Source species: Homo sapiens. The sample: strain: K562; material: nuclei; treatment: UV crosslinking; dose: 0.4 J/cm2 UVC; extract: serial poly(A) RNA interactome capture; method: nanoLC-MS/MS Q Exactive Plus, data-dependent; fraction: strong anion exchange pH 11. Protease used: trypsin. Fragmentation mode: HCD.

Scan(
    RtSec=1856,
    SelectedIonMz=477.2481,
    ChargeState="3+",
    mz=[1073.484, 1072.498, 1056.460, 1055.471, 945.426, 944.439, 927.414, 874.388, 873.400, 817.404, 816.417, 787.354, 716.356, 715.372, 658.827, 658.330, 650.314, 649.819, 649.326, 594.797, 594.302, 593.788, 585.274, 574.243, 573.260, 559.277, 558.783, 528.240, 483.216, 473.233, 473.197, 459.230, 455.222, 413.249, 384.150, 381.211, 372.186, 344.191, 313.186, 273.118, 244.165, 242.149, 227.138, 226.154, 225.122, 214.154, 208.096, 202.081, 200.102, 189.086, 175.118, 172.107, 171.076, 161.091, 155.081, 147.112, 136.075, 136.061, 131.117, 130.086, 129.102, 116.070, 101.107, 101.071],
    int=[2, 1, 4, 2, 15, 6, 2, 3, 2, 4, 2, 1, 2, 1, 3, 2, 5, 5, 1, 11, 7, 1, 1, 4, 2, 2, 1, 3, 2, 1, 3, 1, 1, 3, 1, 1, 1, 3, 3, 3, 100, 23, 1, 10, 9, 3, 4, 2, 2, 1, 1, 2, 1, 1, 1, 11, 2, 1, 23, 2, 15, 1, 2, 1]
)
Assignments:
  147.11 y1+
  244.17 y2+
  473.23 y4+
  816.42 y7+
  559.28 y10++
  594.80 y11++
  658.83 y12++
  242.15 b2+
  313.19 b3+
  593.79 b11++
  129.10 y1-H2O+
  130.09 y1-NH3+
  226.15 y2-H2O+
  227.14 y2-NH3+
  455.22 y4-H2O+
  649.82 y12-H2O++
  650.31 y12-NH3++
  225.12 b2-NH3+
  585.27 b11-NH3++
  214.15 a2+
  172.11 int. QA-CO
  200.10 int. QA
  344.19 int. TNK
  101.07 Q immonium
  101.11 K immonium
Call: LQASN(deam)VTNKNDPK
Confidence: 0.55
Lower-ranked matches: LQASNVTN(deam)KNDPK [0.40]
The peaks do not settle the modification site.
From protein: RNA-binding protein Raly (RALY, Q9UKM9)
Taxon: Homo sapiens
Measured neutral mass: 1428.722 Da